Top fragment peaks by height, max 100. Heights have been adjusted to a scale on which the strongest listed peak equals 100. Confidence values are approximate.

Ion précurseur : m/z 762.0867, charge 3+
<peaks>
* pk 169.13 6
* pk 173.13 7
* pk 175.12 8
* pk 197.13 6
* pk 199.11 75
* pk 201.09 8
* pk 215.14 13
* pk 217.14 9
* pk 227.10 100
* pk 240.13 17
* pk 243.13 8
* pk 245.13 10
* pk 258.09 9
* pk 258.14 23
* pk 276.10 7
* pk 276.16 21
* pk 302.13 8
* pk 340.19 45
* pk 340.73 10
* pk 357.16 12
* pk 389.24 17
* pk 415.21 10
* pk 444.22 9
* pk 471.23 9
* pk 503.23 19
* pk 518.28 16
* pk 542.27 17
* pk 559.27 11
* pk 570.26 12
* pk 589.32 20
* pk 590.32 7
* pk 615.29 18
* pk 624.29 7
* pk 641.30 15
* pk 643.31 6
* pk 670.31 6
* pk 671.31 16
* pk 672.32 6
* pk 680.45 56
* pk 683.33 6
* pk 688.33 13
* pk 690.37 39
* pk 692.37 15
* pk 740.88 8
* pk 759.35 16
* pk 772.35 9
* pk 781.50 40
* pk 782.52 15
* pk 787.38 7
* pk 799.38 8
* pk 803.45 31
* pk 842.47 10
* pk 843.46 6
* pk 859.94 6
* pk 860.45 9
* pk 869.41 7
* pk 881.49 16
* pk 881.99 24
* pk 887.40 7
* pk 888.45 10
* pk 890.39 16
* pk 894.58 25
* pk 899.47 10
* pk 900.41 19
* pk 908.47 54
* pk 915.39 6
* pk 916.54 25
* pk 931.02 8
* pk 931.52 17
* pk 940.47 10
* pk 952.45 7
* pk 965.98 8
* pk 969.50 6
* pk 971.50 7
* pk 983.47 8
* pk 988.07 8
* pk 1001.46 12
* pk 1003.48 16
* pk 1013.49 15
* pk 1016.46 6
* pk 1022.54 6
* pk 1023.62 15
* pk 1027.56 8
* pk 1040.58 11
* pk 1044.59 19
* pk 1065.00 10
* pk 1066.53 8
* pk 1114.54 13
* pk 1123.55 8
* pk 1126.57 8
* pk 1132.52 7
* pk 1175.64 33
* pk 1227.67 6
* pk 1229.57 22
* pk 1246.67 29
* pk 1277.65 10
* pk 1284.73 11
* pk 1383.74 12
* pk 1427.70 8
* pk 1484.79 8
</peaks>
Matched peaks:
m/z 175.12: y1 +R
m/z 680.45: y6
m/z 340.73: y6^2
m/z 781.50: y7 +T
m/z 894.58: y8 +I
m/z 1023.62: y9 +E
m/z 1284.73: y12 +GGF
m/z 276.10: b2 +[+57.0215]-MS
m/z 503.23: b4 +VQ
m/z 1114.54: b11
m/z 258.09: b2-18
m/z 357.16: b3-18
m/z 683.33: b6-18
m/z 869.41: b8-18
Leading candidate: [+57.0215]-MSVQPTVSLGGFEITPPVVLR
Posterior probability: 35%
Not ruled out: something unlisted - 65%
Neutral mass: 2283.238 Da

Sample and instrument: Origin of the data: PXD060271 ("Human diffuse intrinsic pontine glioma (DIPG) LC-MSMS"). Sample organism: Homo sapiens. Enzyme used for proteolysis: trypsin. The peptide ions were fragmented by HCD; the mass spectrometer was Q Exactive HF.